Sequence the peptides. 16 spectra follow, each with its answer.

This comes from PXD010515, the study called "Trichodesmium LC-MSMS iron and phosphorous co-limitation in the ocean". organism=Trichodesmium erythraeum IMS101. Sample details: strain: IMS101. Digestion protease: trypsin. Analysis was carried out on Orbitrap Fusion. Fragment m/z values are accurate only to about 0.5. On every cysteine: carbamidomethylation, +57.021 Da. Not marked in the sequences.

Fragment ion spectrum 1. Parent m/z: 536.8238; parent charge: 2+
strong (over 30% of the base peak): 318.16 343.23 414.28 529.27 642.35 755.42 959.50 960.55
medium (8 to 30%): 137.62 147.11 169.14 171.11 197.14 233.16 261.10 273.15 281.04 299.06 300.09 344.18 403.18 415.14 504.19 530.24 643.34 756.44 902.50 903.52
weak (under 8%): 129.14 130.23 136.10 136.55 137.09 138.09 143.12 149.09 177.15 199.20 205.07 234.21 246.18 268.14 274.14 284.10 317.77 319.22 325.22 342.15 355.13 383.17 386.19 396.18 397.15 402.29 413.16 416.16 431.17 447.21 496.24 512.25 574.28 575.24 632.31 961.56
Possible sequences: {"IGFLIDAPVK": "near certain, 99%"}
Annotation: 343.23 = y3, 642.35 = y6, 414.28 = y4, 959.50 = y9, 755.42 = y7, 529.27 = y5, 318.16 = b3, 960.55 = y9 M+1, 756.44 = y7 M+1, 643.34 = y6 M+1, 415.14 = y4 M+1, 902.50 = y8, 171.11 = b2, 147.11 = y1, 530.24 = y5 M+1, 903.52 = y8 M+1, 403.18 = a4, 397.15 = y4-NH3, 246.18 = y2, 325.22 = y3-H2O, 143.12 = a2, 431.17 = b4, 413.16 = b4-H2O, 129.14 = y1-H2O, 396.18 = y4-H2O, 512.25 = y5-NH3

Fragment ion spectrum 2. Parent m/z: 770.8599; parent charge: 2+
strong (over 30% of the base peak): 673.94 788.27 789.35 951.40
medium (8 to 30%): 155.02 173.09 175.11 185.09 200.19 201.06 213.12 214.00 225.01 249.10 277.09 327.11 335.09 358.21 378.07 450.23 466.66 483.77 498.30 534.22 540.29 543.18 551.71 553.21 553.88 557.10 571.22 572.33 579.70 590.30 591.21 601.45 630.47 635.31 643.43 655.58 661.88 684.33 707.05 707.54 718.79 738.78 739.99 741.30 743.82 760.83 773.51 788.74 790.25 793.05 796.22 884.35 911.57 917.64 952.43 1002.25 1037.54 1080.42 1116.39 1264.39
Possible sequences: {"VITM[Oxidation]EYPQLDCR": "near certain, 99%"}
Annotation: 788.27 = y6, 951.40 = y7, 335.09 = y2, 1080.42 = y8, 185.09 = a2, 590.30 = b5, 450.23 = y3, 213.12 = b2, 572.33 = b5-H2O, 952.43 = y7 M+1, 175.11 = y1

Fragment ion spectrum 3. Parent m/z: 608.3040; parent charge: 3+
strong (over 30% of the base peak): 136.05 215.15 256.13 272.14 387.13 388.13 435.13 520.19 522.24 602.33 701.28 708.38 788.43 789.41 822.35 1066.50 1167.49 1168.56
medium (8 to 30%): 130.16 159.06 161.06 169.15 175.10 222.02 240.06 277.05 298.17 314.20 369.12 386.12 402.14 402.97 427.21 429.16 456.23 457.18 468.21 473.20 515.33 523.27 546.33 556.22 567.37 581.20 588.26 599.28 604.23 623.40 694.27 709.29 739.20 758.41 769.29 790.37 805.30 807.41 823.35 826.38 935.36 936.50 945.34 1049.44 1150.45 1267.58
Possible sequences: {"GMLTGPVTMLNWSYPR": "near certain, 99%"}
Annotation: 522.24 = y4, 822.35 = y6, 708.38 = y5, 136.05 = immonium Y, 1167.49 = y9, 272.14 = y2, 1168.56 = y9 M+1, 435.13 = y3, 1066.50 = y8, 602.33 = precursor-H2O 3+, 805.30 = y6-NH3, 159.06 = immonium W, 523.27 = y4 M+1, 823.35 = y6 M+1, 935.36 = y7, 1049.44 = y8-NH3, 709.29 = y5 M+1, 175.10 = y1, 161.06 = a2, 468.21 = y7 2+

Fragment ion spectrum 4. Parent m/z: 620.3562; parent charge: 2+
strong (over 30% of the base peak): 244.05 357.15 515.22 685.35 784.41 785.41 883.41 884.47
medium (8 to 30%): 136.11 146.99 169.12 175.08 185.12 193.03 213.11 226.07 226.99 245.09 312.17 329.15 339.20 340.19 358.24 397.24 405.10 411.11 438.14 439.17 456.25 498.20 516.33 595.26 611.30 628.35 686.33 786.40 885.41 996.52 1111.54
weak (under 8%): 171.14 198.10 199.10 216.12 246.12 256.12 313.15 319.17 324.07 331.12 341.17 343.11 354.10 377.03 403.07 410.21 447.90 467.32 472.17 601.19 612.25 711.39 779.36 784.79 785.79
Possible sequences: {"QDIVVGLPVSGR": "near certain, 99%"}
Annotation: 685.35 = y7, 784.41 = y8, 515.22 = y5, 883.41 = y9, 357.15 = b3, 244.05 = b2, 884.47 = y9 M+1, 686.33 = y7 M+1, 226.07 = b2-H2O, 339.20 = b3-H2O, 628.35 = y6, 438.14 = b4-H2O, 996.52 = y10, 456.25 = b4, 175.08 = y1, 358.24 = b3 M+1, 498.20 = y5-NH3, 1111.54 = y11, 516.33 = y5 M+1, 329.15 = a3, 595.26 = b6-NH3, 216.12 = a2, 343.11 = y7 2+, 319.17 = y3

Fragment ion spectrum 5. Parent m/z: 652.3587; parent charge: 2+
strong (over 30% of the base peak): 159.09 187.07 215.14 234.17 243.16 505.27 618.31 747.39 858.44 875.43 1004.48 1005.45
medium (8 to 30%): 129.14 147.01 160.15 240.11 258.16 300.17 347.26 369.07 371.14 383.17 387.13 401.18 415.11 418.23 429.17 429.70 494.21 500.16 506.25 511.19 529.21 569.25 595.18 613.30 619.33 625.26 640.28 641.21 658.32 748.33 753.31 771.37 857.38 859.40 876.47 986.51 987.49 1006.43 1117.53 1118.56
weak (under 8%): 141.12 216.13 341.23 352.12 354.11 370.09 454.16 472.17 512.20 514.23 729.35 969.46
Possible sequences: {"SVIEQEISAISK": "near certain, 99%"}
Annotation: 159.09 = a2, 187.07 = b2, 1004.48 = y9, 505.27 = y5, 234.17 = y2, 747.39 = y7, 875.43 = y8, 618.31 = y6, 1005.45 = y9 M+1, 858.44 = y8-NH3 or a8, 418.23 = y4, 1117.53 = y10, 429.17 = b4, 347.26 = y3, 1118.56 = y10 M+1, 748.33 = y7 M+1, 876.47 = y8 M+1, 986.51 = y9-H2O, 506.25 = y5 M+1, 300.17 = b3, 771.37 = a7, 401.18 = a4 or y4-NH3, 619.33 = y6 M+1, 658.32 = a6, 129.14 = y1-H2O, 147.01 = y1, 529.21 = a5, 729.35 = y7-H2O

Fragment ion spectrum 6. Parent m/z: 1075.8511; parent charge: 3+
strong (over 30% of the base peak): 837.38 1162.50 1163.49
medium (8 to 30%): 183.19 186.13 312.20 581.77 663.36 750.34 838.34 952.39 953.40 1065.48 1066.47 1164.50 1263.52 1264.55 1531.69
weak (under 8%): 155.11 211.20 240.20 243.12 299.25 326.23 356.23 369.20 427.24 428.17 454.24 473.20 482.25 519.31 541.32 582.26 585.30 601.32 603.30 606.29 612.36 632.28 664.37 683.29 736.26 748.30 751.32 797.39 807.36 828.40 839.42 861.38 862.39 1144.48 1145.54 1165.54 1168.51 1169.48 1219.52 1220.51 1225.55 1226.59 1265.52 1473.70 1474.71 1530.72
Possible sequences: {"GQIELAANGYGLDDFMGPITPLDSSGSGSISR": "near certain, 99%"}
Annotation: 1162.50 = y12, 1163.49 = y12 M+1, 837.38 = y9, 952.39 = y10, 1263.52 = y13, 838.34 = y9 M+1, 1264.55 = y13 M+1, 953.40 = y10 M+1, 750.34 = y8, 663.36 = y7, 1065.48 = y11, 581.77 = y12 2+, 186.13 = b2, 1531.69 = y16 M+1, 1066.47 = y11 M+1, 1530.72 = y16, 1145.54 = y12-NH3, 428.17 = b4, 1473.70 = y15, 519.31 = y5, 664.37 = y7 M+1, 1144.48 = y12-H2O, 797.39 = b8, 751.32 = y8 M+1, 299.25 = b3, 612.36 = b6, 541.32 = b5, 606.29 = y6, 683.29 = b7, 632.28 = y13 2+

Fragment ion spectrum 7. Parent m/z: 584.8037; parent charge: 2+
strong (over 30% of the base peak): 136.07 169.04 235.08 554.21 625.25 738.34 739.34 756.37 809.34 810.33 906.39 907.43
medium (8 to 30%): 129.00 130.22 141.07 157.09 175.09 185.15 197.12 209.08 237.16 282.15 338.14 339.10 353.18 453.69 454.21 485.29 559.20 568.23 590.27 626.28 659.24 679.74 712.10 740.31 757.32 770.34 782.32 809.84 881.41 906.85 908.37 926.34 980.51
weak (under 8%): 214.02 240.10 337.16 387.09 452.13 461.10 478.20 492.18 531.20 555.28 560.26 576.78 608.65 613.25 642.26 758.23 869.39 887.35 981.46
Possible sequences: {"VYPALASEYR": "near certain, 99%"}
Annotation: 906.39 = y8, 738.34 = y6, 809.34 = y7, 625.25 = y5, 739.34 = y6 M+1, 235.08 = a2, 136.07 = immonium Y, 554.21 = y4, 338.14 = y2, 453.69 = y8 2+, 626.28 = y5 M+1, 175.09 = y1, 157.09 = y1-H2O, 555.28 = y4 M+1

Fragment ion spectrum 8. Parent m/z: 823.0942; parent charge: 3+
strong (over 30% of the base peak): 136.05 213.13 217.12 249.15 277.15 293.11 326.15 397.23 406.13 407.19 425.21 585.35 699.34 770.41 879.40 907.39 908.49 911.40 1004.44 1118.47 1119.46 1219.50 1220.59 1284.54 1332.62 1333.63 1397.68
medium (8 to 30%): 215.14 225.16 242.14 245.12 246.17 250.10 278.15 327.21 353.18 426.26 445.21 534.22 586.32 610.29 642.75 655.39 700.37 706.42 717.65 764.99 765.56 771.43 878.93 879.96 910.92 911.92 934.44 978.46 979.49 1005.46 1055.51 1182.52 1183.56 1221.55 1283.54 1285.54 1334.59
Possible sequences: {"IYELQPDLVITGM[Oxidation]AHANPLEAR": "near certain, 99%"}
Annotation: 406.13 = b3, 277.15 = b2, 249.15 = a2, 907.39 = y8, 585.35 = y5, 293.11 = y5 2+, 699.34 = y6, 911.40 = y17 2+, 136.05 = immonium Y, 770.41 = y7, 908.49 = y8 M+1, 407.19 = b3 M+1, 586.32 = y5 M+1, 246.17 = y2, 245.12 = y4 2+, 1283.54 = y12, 771.43 = y7 M+1, 978.46 = y9, 700.37 = y6 M+1, 1182.52 = y11, 642.75 = y12 2+, 1183.56 = y11 M+1

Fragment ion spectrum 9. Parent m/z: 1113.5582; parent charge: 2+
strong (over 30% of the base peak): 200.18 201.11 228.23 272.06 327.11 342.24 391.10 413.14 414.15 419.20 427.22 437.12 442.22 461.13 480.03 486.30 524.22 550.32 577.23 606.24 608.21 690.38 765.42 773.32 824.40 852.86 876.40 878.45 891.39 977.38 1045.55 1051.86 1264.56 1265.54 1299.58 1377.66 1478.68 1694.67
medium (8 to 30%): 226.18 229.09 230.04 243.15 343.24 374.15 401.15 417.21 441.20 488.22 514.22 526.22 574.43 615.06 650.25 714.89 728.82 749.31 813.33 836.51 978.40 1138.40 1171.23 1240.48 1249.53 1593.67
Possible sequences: {"SLAFITDTISSLTAEVNQCR": "near certain, 99%"}
Annotation: 1264.56 = y11, 876.40 = y7, 272.06 = b3, 977.38 = y8, 201.11 = b2, 419.20 = b4, 1265.54 = y11 M+1, 1377.66 = y12, 1694.67 = y15, 577.23 = y4, 1478.68 = y13, 514.22 = b5-H2O, 1593.67 = y14, 1249.53 = b12, 401.15 = b4-H2O, 978.40 = y8 M+1

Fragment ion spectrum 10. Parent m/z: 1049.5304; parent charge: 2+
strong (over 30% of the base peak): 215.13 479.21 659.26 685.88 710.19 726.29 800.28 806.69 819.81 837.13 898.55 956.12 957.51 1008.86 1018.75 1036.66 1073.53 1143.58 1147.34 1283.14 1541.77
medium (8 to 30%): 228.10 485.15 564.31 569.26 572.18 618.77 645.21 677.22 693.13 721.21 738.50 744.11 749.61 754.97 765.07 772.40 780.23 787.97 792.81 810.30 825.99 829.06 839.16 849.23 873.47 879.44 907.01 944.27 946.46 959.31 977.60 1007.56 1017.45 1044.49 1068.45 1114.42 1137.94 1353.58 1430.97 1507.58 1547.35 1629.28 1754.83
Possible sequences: {"NVNQTLGIDVTGNLSSHNSK": "very likely, 90%"}
Annotation: 710.19 = b7-NH3, 1143.58 = y11, 1541.77 = y15, 659.26 = y6, 772.40 = y7, 1353.58 = y13-H2O, 1044.49 = y10, 572.18 = y5, 485.15 = y4

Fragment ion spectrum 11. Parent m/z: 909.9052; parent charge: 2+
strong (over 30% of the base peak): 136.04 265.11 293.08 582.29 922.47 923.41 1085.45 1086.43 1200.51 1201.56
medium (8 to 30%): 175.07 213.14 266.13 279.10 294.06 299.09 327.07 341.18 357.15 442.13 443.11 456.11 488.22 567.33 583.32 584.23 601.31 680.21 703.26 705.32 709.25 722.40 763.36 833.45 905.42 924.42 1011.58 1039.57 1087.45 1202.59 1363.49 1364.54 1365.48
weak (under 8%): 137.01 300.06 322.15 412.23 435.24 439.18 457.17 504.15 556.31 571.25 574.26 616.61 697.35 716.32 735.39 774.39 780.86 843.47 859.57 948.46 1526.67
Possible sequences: {"YEYYDYPQDFIFR": "near certain, 99%"}
Annotation: 922.47 = y7, 923.41 = y7 M+1, 293.08 = b2, 265.11 = a2, 1085.45 = y8, 582.29 = y4, 1200.51 = y9, 583.32 = y4 M+1, 456.11 = b3, 175.07 = y1, 1363.49 = y10, 905.42 = y7-NH3, 680.21 = y5-NH3, 697.35 = y5, 439.18 = b3-NH3, 322.15 = y2, 435.24 = y3, 1526.67 = y11, 716.32 = b5-H2O, 457.17 = b3 M+1

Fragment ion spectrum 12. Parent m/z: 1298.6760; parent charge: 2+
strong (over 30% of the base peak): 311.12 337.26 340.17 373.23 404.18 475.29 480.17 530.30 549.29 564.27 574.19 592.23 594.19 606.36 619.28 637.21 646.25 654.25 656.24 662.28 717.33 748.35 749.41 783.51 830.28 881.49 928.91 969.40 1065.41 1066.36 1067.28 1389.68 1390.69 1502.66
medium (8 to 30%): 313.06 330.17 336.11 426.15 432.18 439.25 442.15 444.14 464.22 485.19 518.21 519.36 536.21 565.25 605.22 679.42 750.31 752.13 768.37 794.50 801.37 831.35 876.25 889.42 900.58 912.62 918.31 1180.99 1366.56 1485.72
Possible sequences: {"VAGTVDGYFLALPNLPNTFMASVAK": "very likely, 90%"}
Annotation: 1389.68 = y13, 1065.41 = y10, 1390.69 = y13 M+1, 1066.36 = y10 M+1, 1502.66 = y14, 606.36 = y6, 311.12 = b4-H2O, 475.29 = y5, 404.18 = y4, 1485.72 = y14-NH3, 752.13 = y14 2+

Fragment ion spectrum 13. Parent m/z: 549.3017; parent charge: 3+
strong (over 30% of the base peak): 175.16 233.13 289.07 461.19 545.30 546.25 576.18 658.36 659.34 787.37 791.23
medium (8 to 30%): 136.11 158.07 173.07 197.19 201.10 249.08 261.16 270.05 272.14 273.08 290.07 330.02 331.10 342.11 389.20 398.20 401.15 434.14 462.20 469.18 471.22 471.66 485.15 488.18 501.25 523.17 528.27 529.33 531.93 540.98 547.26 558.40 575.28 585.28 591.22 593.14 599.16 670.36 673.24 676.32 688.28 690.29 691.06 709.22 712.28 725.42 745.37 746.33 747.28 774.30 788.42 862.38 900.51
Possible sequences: {"IFTGQQALELGVVDR": "near certain, 99%"}
Annotation: 545.30 = y5, 658.36 = y6, 546.25 = y5 M+1, 175.16 = y1, 787.37 = y7, 233.13 = a2, 659.34 = y6 M+1, 788.42 = y7 M+1, 389.20 = y3, 488.18 = y4, 746.33 = b7, 261.16 = b2, 471.22 = y4-NH3, 528.27 = y5-NH3, 900.51 = y8, 273.08 = y2-NH3 or y5 2+, 401.15 = b4-H2O, 158.07 = y1-NH3, 272.14 = y2-H2O

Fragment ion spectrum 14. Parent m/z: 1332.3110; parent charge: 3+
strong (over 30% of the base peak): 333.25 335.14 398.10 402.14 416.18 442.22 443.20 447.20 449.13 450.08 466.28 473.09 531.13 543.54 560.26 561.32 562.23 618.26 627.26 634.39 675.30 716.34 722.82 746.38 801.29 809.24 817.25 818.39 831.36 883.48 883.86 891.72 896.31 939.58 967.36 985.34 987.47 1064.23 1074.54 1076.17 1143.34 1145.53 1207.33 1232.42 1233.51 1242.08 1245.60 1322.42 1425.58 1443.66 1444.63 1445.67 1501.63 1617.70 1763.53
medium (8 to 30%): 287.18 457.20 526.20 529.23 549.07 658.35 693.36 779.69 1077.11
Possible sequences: {"SFVDIILNQQNTQANTDSTTVSSSPNSASGLAQSDIQR": "very likely, 90%"}
Annotation: 562.23 = b5, 416.18 = y3, 1443.66 = y14, 987.47 = y9, 449.13 = b4, 1074.54 = y10, 1444.63 = y14 M+1, 1501.63 = b13, 1233.51 = b23 2+, 817.25 = y7, 1232.42 = y12, 746.38 = y6, 618.26 = y5, 531.13 = y4, 675.30 = b6, 1145.53 = y11, 1425.58 = b27 2+, 1617.70 = y16

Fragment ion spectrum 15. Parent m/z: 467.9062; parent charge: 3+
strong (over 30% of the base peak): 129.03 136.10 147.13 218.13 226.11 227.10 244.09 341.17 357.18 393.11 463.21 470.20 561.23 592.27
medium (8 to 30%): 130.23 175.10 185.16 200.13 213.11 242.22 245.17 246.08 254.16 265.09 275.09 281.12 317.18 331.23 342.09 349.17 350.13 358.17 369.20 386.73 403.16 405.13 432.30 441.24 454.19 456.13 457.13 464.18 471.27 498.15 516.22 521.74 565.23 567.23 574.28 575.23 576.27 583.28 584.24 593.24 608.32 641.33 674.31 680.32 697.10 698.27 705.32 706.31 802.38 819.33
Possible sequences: {"LKDPENLENMAK": "near certain, 99%"}
Annotation: 129.03 = y1-H2O, 592.27 = y5, 470.20 = b8 2+, 218.13 = y2, 357.18 = b3, 147.13 = y1, 463.21 = y4, 574.28 = y5-H2O, 349.17 = y3, 583.28 = b5, 593.24 = y5 M+1, 819.33 = y7, 705.32 = y6, 454.19 = b4, 200.13 = y2-H2O, 175.10 = y3 2+, 565.23 = b5-H2O, 242.22 = b2

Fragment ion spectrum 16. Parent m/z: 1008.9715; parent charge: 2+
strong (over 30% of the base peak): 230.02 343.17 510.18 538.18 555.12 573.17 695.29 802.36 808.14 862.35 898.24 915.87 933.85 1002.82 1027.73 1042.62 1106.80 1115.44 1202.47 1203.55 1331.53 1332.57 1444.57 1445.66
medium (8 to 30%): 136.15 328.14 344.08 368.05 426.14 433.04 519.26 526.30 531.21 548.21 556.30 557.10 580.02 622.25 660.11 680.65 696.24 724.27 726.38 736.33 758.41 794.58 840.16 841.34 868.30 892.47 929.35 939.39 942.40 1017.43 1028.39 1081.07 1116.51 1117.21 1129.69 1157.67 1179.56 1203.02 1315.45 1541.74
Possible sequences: {"DNLTEIESSSTNSLTSYR": "near certain, 99%"}
Annotation: 1331.53 = y12, 230.02 = b2, 1444.57 = y13, 555.12 = b5-H2O, 1332.57 = y12 M+1, 1202.47 = y11, 573.17 = b5, 1115.44 = y10, 1445.66 = y13 M+1, 343.17 = b3, 136.15 = immonium Y, 1028.39 = y9, 426.14 = b4-H2O, 942.40 = y17-H2O 2+, 1116.51 = y10 M+1, 622.25 = y5-NH3, 726.38 = y6, 526.30 = y4